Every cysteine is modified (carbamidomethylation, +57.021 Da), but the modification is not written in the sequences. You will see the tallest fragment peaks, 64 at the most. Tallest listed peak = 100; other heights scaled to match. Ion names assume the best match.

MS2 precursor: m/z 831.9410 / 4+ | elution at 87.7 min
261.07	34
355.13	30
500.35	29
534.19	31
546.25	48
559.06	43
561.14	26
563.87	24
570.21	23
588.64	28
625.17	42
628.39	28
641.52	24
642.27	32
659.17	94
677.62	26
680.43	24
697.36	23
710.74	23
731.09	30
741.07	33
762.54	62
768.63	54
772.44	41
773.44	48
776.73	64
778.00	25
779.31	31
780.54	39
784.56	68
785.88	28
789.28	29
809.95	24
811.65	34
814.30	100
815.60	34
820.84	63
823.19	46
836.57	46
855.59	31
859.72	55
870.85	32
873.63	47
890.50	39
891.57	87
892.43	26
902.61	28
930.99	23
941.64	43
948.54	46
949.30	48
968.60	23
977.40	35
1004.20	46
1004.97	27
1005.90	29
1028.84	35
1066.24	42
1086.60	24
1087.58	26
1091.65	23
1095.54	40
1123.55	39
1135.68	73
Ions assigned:
641.52,y5
1123.55,y11
891.57,y17^2
948.54,y18^2
642.27,b6
1087.58,b10
772.44,b14^2
1066.24,b19^2
Top hit: AKIELSQTSETQINLPYITAGSAGPLHLDEK [90%]
Modified residues: none
Matched intensity: 14%
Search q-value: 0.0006
Protein match: Chaperone protein DnaK (dnaK, U1FCX6)
Protein's organism: Cutibacterium granulosum
Observed mass: 3323.735 Da
Residues whose order the peaks leave open: A1-S6, Q7-E10, T11-I13, L15-T19, G21-L26, H27-K31

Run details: Taxonomy: Cutibacterium granulosum DSM 20700. Cleavage enzyme: trypsin. Fragmentation by CID; spectra measured on Orbitrap Fusion Lumos. Low-resolution MS/MS; allow 0.5 m/z on fragment masses.